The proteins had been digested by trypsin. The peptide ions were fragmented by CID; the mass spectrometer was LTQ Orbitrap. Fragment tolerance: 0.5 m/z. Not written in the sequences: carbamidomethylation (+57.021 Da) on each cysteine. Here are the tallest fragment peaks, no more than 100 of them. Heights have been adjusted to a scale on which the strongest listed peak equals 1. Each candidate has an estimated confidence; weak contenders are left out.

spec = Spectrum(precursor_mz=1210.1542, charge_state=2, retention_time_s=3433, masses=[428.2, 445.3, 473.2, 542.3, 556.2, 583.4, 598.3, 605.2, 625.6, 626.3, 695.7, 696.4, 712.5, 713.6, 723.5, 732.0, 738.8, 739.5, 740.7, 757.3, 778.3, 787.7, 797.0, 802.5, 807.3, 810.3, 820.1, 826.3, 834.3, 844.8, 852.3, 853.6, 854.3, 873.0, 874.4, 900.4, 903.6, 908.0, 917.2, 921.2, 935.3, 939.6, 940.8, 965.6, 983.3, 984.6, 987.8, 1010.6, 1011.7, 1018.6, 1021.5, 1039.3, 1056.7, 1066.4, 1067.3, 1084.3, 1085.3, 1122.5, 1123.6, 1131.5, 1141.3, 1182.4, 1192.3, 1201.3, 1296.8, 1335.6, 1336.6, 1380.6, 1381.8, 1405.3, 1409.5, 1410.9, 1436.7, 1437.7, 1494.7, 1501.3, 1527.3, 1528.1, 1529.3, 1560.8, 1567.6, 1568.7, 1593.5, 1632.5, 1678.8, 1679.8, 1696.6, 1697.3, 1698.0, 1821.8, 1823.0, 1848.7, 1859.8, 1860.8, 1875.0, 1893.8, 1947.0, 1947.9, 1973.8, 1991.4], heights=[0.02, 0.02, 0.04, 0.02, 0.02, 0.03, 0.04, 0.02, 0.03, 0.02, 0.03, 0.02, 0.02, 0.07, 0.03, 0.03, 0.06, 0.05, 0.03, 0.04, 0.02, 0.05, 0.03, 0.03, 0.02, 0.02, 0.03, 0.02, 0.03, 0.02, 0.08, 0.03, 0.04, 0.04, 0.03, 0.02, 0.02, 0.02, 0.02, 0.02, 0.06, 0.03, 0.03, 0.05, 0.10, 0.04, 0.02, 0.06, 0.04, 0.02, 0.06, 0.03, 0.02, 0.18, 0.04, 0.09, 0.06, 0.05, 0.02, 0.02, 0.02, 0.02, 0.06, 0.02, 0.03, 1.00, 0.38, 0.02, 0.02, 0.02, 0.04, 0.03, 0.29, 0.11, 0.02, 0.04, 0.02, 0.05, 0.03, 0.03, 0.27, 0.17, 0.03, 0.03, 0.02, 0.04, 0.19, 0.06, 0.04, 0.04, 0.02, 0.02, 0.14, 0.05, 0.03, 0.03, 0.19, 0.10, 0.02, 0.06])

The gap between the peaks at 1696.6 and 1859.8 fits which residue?
Taking the difference yields 163.2, in agreement with tyrosine (Y), residue mass 163.1.

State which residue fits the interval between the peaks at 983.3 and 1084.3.
A residue mass of 101.0, that of threonine (T), matches the observed gap of 101.0.

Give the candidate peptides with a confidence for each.
YPLVSYEMTPDIALLDAVIPAK
Assignment confidence: 99%
Lower-ranked matches: none

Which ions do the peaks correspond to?
y4 428.2; y6 598.3; y9 939.6; y10 1010.6; y13 1335.6; y14 1436.7; y15 1567.6; y16 1696.6; y17 1859.8; y18 1947.0; b4 473.2; b7 852.3; b8 983.3; b9 1084.3; b12 1409.5; b14 1593.5; b16 1821.8; y16-NH3 1679.8; b7-H2O 834.3; b9-H2O 1066.4; b18-H2O 1973.8; y10 13C 1011.7; b9-H2O 13C 1067.3; b9 13C 1085.3; y13 13C 1336.6; y14 13C 1437.7; y15 13C 1568.7; b16 13C 1823.0; y17 13C 1860.8; y18 13C 1947.9

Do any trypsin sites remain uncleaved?
No site was missed.

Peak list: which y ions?
y4, y6, y9, y10, y13, y14, y15, y16, y17 and y18.

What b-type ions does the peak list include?
b4, b7, b8, b9, b12, b14 and b16.

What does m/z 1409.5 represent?
Peak m/z 1409.5 -> b12: the first 12 residues (YPLVSYEMTPDI), charge 1+.